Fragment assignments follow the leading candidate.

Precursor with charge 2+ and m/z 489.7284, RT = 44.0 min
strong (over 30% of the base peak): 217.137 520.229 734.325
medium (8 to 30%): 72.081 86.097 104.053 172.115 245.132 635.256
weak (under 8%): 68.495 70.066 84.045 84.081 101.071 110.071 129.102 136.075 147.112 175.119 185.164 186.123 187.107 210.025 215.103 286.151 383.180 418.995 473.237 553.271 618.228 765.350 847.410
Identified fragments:
* 175.12 = y1 +R
* 520.23 = y4 +GC[+57.0215]Q
* 635.26 = y5 +D
* 734.33 = y6 +V
* 847.41 = y7 +I
* 245.13 = b2 +MI
* 286.15 = y2-17
* 618.23 = y5-17
* 217.14 = a2
* 187.11 = internal VD-28
* 215.10 = internal VD
* 72.08 = V immonium
* 84.05 = Q-17 immonium
* 86.10 = L/I immonium
* 101.07 = Q immonium
* 104.05 = M immonium
Likeliest peptide: MIVDGC[+57.0215]QR (prob. 0.99)
Precursor error: -0.0 ppm | Intensity explained: 83% | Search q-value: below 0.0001 | Observed mass: 977.442 Da

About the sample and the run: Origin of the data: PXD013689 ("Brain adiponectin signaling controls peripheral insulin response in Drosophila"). The sample material stems from Drosophila melanogaster. Sample conditions: material: whole larvae lysate; extract: anti-Myc immunoprecipitation. Protein cleavage by trypsin. The instrument used was Q Exactive.